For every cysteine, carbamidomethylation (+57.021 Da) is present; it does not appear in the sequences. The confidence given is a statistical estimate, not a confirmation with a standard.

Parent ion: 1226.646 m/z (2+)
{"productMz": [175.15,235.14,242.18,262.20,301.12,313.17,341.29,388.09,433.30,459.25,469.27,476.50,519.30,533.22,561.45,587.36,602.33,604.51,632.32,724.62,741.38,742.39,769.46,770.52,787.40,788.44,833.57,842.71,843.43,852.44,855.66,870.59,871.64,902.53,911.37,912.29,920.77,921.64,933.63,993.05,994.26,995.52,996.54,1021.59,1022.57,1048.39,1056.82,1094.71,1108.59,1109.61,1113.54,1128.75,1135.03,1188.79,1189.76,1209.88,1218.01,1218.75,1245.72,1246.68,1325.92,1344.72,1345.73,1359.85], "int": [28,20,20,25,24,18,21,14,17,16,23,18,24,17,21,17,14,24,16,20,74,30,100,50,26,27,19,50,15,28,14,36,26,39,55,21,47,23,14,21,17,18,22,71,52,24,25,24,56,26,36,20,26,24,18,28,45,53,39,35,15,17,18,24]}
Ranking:
- LAGVQYHPEVLHSPHGQQVLSR [confident]
PTMs: none
Molecular formula: C109H170N34O31
Bond coverage: 14 of 21
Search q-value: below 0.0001
Protein: GMP synthase [glutamine-hydrolyzing] (guaA, A0QSV0)
Protein positions: 165-186
Species: Mycolicibacterium smegmatis
Order not fixed by the main ion series: L1-G3, P8-E9, P14-H15, G16-Q17, Q18-L20
Assigned peaks: 175.15 (y_1 +R), 262.20 (y_2 +S), 602.33 (y_5 +QVL), 787.40 (y_7 +GQ), 1021.59 (y_9 +PH), 1108.59 (y_10 +S), 1245.72 (y_11 +H), 842.71 (y_15++), 911.37 (y_16++ +H), 1056.82 (y_18++ +QY), 242.18 (b_3 +LAG), 341.29 (b_4 +V), 469.27 (b_5 +Q), 632.32 (b_6 +Y), 769.46 (b_7 +H), 995.52 (b_9 +PE), 1094.71 (b_10 +V), 1344.72 (b_12 +LH), 313.17 (a_4), 604.51 (b_11++ or a_6), 833.57 (b_15++ or y_15-H2O++), 1218.01 (p-H2O++), 770.52 (b_7 isotope), 1022.57 (y_9 isotope), 1109.61 (y_10 isotope), 1246.68 (y_11 isotope)

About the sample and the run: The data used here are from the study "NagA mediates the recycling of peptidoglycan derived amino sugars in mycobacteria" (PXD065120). The specimen is from Mycolicibacterium smegmatis. Sample conditions: material: whole cells; medium: Middlebrook 7H9; time: mid-exponential phase (OD600 0.8); genotype: wild type. The protein sample was treated with trypsin for digestion. The instrument was Orbitrap Fusion. Fragments were measured at unit resolution, so match them within 0.5 m/z.